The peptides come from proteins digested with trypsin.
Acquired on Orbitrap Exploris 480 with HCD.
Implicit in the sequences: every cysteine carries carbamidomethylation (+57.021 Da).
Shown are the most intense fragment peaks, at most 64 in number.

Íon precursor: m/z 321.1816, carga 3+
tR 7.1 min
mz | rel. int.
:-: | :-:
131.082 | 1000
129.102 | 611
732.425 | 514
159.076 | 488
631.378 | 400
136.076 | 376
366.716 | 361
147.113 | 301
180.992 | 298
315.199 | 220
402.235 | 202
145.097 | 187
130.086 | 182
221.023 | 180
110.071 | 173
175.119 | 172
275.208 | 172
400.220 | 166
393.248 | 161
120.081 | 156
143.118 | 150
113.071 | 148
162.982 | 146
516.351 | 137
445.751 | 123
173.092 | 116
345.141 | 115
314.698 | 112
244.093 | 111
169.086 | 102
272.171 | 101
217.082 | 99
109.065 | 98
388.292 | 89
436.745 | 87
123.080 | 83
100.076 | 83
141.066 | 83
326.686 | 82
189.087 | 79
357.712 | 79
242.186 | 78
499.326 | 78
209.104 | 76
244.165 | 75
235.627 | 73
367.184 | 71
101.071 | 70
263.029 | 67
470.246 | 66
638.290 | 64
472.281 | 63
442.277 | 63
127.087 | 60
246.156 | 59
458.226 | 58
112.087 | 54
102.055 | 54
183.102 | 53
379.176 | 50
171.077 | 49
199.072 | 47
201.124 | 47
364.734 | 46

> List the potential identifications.
ASATDQLKK (secure, 99%)

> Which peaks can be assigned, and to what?
147.113,y1
275.208,y2
388.292,y3
516.351,y4
631.378,y5
732.425,y6
366.716,y6^2
402.235,y7^2
445.751,y8^2
159.076,b2
129.102,y1-H2O
130.086,y1-NH3
499.326,y4-NH3
357.712,y6-H2O^2
436.745,y8-H2O^2
141.066,b2-H2O
131.082,a2
145.097,int AT-CO
173.092,int AT
189.087,int TD-CO
199.072,int TD-H2O
217.082,int TD
242.186,int LK
244.093,int DQ
345.141,int TDQ
458.226,int TDQL
101.071,Q immonium

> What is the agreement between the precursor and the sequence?
We calculate m/z 321.1819, so the error is -1.1 ppm.

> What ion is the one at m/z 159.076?
It is b2 at m/z 159.076: the first 2 residues (AS), charge 1+.

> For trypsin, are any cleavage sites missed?
Missed cleavages: 1; C-terminal to K8.

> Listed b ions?
b2.